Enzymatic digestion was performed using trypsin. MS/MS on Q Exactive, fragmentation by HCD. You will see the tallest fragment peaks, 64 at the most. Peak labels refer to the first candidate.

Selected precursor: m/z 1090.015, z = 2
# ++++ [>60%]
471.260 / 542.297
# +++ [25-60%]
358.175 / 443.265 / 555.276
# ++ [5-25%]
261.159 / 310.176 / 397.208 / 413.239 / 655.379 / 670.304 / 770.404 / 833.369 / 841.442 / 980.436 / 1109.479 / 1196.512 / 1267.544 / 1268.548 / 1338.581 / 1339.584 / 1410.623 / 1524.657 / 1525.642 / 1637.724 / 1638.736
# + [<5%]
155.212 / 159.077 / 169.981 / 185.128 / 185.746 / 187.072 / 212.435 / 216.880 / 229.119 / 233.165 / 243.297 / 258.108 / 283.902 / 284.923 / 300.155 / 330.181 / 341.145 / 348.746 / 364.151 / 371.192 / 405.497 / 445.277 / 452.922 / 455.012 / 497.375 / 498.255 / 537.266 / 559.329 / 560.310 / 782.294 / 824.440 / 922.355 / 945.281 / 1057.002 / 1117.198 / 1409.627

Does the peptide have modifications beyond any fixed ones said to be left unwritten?
Yes, it is modified: cyclisation to pyroglutamate on the N-terminus.

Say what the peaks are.
internal AS	159.077
internal LA	185.128
internal DA	187.072
internal LD	229.119
internal FL-CO	233.165
internal DAA	258.108
internal FL	261.159
internal ALD	300.155
y(2)	310.176
a(3)	330.181
b(3)-NH3	341.145
b(3)	358.175
internal SEF	364.151
internal ALDA	371.192
y(3)	397.208
internal LALD	413.239
a(4)	443.265
internal FLAL	445.277
b(4)	471.260
y(4)	498.255
y(5)-H2O	537.266
b(5)	542.297
y(5)	555.276
b(6)	655.379
y(6)	670.304
b(7)	770.404
y(7)	833.369
b(8)	841.442
y(8)	980.436
y(9)	1109.479
y(10)	1196.512
y(11)	1267.544
y(12)	1338.581
y(12) 13C	1339.584
y(13)	1409.627
y(14)	1524.657
y(15)	1637.724
y(15) 13C	1638.736

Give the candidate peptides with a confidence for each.
[-17.0265]-QVFLALDAAASEFYDGTSYK (high)